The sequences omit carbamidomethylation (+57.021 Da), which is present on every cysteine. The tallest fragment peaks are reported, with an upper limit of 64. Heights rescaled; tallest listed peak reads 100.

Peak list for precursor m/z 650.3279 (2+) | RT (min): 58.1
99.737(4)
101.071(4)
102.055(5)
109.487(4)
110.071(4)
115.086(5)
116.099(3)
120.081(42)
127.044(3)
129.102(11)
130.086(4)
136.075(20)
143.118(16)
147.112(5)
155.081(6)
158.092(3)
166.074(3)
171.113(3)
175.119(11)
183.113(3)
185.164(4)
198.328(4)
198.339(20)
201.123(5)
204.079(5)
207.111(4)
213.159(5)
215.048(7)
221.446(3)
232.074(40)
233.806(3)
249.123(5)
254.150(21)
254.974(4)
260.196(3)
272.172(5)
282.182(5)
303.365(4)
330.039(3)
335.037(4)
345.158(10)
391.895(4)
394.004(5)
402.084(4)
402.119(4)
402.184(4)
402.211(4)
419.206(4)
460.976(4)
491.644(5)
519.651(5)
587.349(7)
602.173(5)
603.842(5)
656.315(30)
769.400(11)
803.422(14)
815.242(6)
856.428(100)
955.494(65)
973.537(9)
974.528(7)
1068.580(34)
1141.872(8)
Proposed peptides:
  ACLVSLGYNFR: very strong, 99%
PTMs: only the fixed ones
Chemical formula: C58H90N16O16S
Theoretical neutral mass: 1298.6441 Da
Error: -2.2 ppm
Cleavages seen: 6 of 10
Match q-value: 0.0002
Protein match: Putative alpha-actinin (G4VBW4)
Order not fixed by the main ion series: A1-C2, G7-F10
Peak assignments:
175.119 y1
656.315 y5
769.400 y6
856.428 y7
955.494 y8
1068.580 y9
232.074 b2
345.158 b3
158.092 y1-NH3
419.206 y3-NH3
204.079 a2
143.118 internal LG-CO
171.113 internal LG
183.113 internal SL-H2O
185.164 internal LV-CO
201.123 internal SL
213.159 internal LV
120.081 immonium F
136.075 immonium Y

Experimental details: Origin (species): Schistosoma mansoni. Sample conditions: material: esophageal fragment of adult worm; time: adult, 45 days after mouse infection. Proteins were cut into peptides with trypsin. Note that the instrument was Q Exactive HF.